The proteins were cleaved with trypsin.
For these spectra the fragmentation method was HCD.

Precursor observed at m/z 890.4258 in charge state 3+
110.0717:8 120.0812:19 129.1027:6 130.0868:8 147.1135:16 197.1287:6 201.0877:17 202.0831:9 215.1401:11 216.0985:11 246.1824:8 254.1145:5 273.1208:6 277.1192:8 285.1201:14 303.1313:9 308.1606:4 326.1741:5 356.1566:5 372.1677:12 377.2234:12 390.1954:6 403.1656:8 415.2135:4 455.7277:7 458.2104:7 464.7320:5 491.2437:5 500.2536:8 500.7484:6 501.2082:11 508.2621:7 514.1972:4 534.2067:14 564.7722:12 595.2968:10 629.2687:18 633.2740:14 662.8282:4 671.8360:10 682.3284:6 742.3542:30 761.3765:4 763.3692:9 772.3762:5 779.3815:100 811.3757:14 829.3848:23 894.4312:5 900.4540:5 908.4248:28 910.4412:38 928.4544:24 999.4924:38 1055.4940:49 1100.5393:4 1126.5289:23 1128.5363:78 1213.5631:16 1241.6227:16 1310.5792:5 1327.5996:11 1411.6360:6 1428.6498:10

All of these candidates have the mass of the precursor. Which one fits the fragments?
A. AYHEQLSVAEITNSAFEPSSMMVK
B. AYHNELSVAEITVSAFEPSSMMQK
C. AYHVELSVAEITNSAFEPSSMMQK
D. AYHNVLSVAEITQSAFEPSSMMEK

Choose A, AYHEQLSVAEITNSAFEPSSMMVK.

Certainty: confident, 99%
Peak identities: 147.11 y1, 246.18 y2, 377.22 y3, 508.26 y4, 595.30 y5, 682.33 y6, 779.38 y7, 390.20 y7^2+, 908.42 y8, 1055.49 y9, 1126.53 y10, 1213.56 y11, 1327.60 y12, 1428.65 y13, 372.17 b3, 501.21 b4, 629.27 b5, 742.35 b6, 829.38 b7, 928.45 b8, 464.73 b8^2+, 999.49 b9, 500.25 b9^2+, 1128.54 b10, 564.77 b10^2+, 1241.62 b11, 671.84 b12^2+, 772.38 b14^2+, 129.10 y1-18, 130.09 y1-17, 761.38 y7-18, 1310.58 y12-17, 1411.64 y13-17, 811.38 b7-18, 910.44 b8-18, 455.73 b8-18^2+, 662.83 b12-18^2+, 763.37 b14-18^2+, 900.45 a8, 1100.54 a10, 197.13 IT-18 internal, 201.09 AE internal, 202.08 NS internal, 215.14 IT internal, 216.10 TN internal, 273.12 NSA internal, 277.12 FE internal, 285.12 TNS-18 internal, 303.13 TNS internal, 403.17 PSSM internal, 534.21 PSSMM internal, 633.27 PSSMMV internal, 110.07 Imm-H, 120.08 Imm-F